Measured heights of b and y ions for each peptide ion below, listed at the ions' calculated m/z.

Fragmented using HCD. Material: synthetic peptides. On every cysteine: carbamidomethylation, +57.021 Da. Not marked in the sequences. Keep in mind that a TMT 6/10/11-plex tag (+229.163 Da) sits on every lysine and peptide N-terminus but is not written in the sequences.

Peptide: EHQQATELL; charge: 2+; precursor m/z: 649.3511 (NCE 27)
132.102 2 y1, 245.186 7 y2, 374.229 1 y3, 376.698 10 b4++, 412.217 18 b5++, 462.740 15 b6++, 475.276 1 y4, 496.272 5 b2
527.262 100 b7++, 583.804 35 b8++, 624.330 4 b3, 752.389 4 b4, 823.426 4 b5, 924.474 2 b6, 1053.516 3 b7

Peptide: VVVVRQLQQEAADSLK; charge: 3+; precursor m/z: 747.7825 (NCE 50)
329.239 79 b1, 376.276 46 y1, 391.776 11 b5++, 428.307 90 b2, 455.805 2 b6++, 489.360 11 y2, 512.347 2 b7++, 527.375 100 b3
576.392 30 y3, 626.444 41 b4, 640.406 6 b9++, 691.419 12 y4, 704.927 6 b10++, 762.456 6 y5, 775.964 1 b12++, 782.545 16 b5
833.493 7 y6, 910.604 1 b6, 1023.688 3 b7, 1151.746 4 b8, 1408.847 1 b10, 1665.948 3 b13

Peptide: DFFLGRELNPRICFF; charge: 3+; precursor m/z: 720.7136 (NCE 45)
166.086 26 y1, 313.155 17 y2, 345.197 100 b1, 473.185 4 y3, 483.274 20 b6++, 492.266 97 b2, 547.795 17 b7++, 604.337 11 b8++
639.334 86 b3, 661.359 62 b9++, 709.885 9 b10++, 752.418 24 b4, 761.403 5 y12++, 809.440 12 b5, 839.423 30 y6, 908.472 6 y14++
953.466 8 y7, 1066.550 15 y8, 1321.710 6 b9

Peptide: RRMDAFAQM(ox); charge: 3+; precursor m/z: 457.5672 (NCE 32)
166.053 44 y1, 271.690 3 b2++, 294.112 1 y2, 337.210 3 b3++, 386.271 2 b1, 394.724 68 b4++, 430.242 23 b5++, 503.776 77 b6++
539.295 100 b7++, 603.324 60 b8++, 1006.545 1 b6, 1077.583 2 b7

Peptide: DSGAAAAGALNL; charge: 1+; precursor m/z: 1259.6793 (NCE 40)
246.145 2 y2, 345.197 38 b1, 432.229 20 b2, 489.251 49 b3, 560.288 100 b4, 631.325 90 b5, 702.362 51 b6, 773.399 22 b7
830.421 28 b8, 901.458 7 b9

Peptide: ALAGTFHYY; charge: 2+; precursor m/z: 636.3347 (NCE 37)
182.081 2 y1, 301.207 8 b1, 345.145 7 y2, 414.291 12 b2, 464.266 17 b7++, 482.203 7 y3, 485.328 14 b3, 542.350 18 b4
545.798 3 b8++, 643.398 92 b5, 790.466 100 b6, 927.525 4 b7

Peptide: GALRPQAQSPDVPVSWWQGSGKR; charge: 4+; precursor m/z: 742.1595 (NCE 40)
175.119 16 y1, 287.192 2 b1, 295.203 1 y3++, 314.211 4 b4++, 358.229 4 b2, 367.230 2 y5++, 431.259 2 y6++, 462.285 2 b7++
471.313 6 b3, 524.298 6 y7++, 526.314 6 b8++, 569.830 10 b9++, 617.338 2 y8++, 627.414 6 b4, 660.854 7 y9++, 675.870 100 b11++
725.404 34 b12++, 733.452 10 y5, 758.915 23 y11++, 773.931 7 b13++, 808.449 11 y12++, 823.465 8 b14++, 861.510 10 y6, 865.962 4 y13++
866.981 8 b15++, 914.489 7 y14++, 931.173 4 b22+++, 958.005 4 y15++, 1047.590 8 y7, 1051.621 2 b8, 1121.582 4 y18++, 1233.669 6 y8
1320.701 6 y9, 1350.733 10 b11, 1449.801 4 b12, 1516.822 8 y11

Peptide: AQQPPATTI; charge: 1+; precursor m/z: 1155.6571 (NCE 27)
301.207 3 b1, 429.266 16 b2, 502.287 3 y5, 557.324 100 b3, 599.340 91 y6, 654.377 13 b4, 727.398 4 y7, 822.467 15 b6
855.457 2 y8, 923.515 19 b7, 1024.562 11 b8

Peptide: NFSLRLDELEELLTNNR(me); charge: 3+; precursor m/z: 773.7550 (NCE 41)
189.135 65 y1, 303.178 23 y2, 344.213 37 b1, 417.220 14 y3, 424.253 30 b5++, 480.795 2 b6++, 491.282 30 b2, 518.268 38 y4
538.309 100 b7++, 578.314 53 b3, 602.830 33 b8++, 631.352 34 y5, 659.372 23 b9++, 691.398 27 b4, 723.893 55 b10++, 744.436 33 y6
788.414 90 b11++, 844.956 27 b12++, 847.499 5 b5, 873.479 24 y7, 901.498 7 b13++, 952.022 3 b14++, 988.526 3 y16++, 1002.521 22 y8
1009.044 2 b15++, 1066.065 2 b16++, 1075.610 6 b7, 1115.605 14 y9, 1204.652 3 b8, 1244.648 17 y10, 1359.675 8 y11, 1472.759 8 y12
1575.822 5 b11

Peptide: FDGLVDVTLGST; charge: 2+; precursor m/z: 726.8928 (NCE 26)
120.066 4 y1, 207.098 12 y2, 264.119 4 y3, 377.203 10 y4, 478.251 9 y5, 492.266 6 b2, 549.287 2 b3, 662.371 33 b4
761.440 61 b5, 876.466 100 b6, 975.535 88 b7, 1076.583 95 b8, 1189.667 35 b9, 1246.688 52 b10

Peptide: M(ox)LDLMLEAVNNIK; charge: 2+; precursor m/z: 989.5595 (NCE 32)
376.276 100 y1, 377.206 27 b1, 489.360 27 y2, 490.290 9 b2, 603.403 27 y3, 605.317 45 b3, 717.446 64 y4, 816.514 27 y5
849.441 27 b5, 887.551 55 y6, 962.525 18 b6, 1016.594 36 y7, 1091.568 18 b7, 1129.678 36 y8, 1162.605 9 b8, 1260.718 27 y9
1373.802 45 y10, 1488.829 18 y11, 1601.913 9 y12